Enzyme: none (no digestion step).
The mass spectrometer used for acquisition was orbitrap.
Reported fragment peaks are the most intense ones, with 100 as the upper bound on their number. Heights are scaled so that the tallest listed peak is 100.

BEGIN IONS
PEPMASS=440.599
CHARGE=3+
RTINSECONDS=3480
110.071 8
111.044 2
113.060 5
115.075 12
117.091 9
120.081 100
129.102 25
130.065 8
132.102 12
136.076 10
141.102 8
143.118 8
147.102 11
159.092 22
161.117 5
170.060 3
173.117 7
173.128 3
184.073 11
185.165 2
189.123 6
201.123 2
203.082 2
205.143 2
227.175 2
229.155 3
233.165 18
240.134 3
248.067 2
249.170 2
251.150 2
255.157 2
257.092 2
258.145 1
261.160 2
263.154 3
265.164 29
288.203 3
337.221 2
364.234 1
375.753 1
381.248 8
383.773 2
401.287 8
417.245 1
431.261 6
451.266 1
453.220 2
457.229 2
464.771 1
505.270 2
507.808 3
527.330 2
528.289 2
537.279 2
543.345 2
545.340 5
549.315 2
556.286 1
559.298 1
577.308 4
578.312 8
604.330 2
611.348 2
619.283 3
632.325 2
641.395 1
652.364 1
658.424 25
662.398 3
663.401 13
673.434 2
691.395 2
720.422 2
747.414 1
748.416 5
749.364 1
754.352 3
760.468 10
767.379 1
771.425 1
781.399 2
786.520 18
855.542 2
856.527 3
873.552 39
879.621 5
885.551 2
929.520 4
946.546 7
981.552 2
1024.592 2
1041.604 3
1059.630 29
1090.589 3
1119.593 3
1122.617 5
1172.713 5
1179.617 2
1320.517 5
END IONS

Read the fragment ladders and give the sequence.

At charge 3+, a precursor m/z of 440.599 gives a neutral mass of 1318.775 Da.

y ions, from the C-terminus, starting at water plus a proton (19.018):
y1 132.102: +113.084 = L/I
y2 288.203: +156.101 = R
y3 401.287: +113.084 = L/I
y5 658.424: +257.137 = a gap that fits E + K, or R + T (order open)
y6 786.520: +128.096 = K
y7 873.552: +87.032 = S
y8 1059.630: +186.078 = W
y9 1172.713: +113.083 = L/I
From the final y ion to the full peptide (MH+): 147.07 = F

The steps fix FLWSK<gap 257.137>LRL, where a mass stands for residues that they leave open. I and L are not distinguished.

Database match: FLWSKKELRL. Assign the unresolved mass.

Gap 257.137 -> KE (257.138)
Total: 1318.776 Da calculated, 1318.775 Da from the precursor.

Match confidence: 0.99
Peak identities: imm F (120.081) | y1 (132.102) | imm W (159.092) | a2 (233.165) | internal KE-18 (240.134) | internal KE (258.145) | b2 (261.160) | y2 (288.203) | y3 (401.287) | internal KELR (527.330) | y5-17 (641.395) | y5 (658.424) | y6 (786.520) | y7-18 (855.542) | y7-17 (856.527) | y7 (873.552) | y8 (1059.630) | y9 (1172.713)